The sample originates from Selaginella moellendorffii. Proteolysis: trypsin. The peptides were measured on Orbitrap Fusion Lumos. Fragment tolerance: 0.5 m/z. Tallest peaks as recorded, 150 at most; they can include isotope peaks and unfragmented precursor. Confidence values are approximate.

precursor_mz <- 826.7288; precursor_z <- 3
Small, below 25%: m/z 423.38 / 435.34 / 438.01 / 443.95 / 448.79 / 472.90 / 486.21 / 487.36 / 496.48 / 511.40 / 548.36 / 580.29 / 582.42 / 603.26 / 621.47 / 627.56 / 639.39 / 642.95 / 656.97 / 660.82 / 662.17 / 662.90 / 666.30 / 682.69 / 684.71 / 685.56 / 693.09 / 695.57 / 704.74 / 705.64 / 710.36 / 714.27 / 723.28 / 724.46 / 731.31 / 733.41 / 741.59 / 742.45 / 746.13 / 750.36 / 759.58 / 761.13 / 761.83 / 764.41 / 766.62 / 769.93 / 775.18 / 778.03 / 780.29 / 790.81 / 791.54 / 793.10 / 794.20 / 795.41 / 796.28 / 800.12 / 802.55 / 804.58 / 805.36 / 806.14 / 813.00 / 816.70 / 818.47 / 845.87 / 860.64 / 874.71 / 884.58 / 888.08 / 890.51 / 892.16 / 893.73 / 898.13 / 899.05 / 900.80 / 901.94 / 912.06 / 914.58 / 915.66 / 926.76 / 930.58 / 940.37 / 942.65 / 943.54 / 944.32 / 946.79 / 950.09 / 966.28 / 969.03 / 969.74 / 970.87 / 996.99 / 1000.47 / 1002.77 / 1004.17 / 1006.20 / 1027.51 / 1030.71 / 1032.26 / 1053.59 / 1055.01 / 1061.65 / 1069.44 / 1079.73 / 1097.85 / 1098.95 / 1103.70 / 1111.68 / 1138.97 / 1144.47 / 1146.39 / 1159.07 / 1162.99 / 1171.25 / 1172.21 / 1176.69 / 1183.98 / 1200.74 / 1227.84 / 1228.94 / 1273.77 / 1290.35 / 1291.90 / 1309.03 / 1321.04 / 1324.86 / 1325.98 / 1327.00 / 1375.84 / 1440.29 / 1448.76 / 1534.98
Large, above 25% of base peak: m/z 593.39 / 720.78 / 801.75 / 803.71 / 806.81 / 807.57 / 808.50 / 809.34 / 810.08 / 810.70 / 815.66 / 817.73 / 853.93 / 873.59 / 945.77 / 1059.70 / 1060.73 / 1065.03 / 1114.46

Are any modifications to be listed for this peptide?
No, nothing to report.

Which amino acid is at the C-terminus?
That is arginine (R).

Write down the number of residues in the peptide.
21 residues.

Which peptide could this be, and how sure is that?
* HNVEISFSYQDVDAAYEHVVR, probability 99%

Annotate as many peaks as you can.
639.39 y5, 873.59 y7, 1059.70 y9, 1273.77 y11, 943.54 y16^2+, 1114.46 y19^2+, 1171.25 y20^2+, 593.39 b5, 914.58 b8, 803.71 b14^2+, 1053.59 b18^2+, 710.36 b12^2+ or y18^3+, 874.71 y7 isotope, 915.66 b8 isotope, 1060.73 y9 isotope

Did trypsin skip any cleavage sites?
No, none.

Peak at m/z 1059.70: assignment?
At m/z 1059.70 the ion is y9, which denotes the last 9 residues (DAAYEHVVR), charge 1+.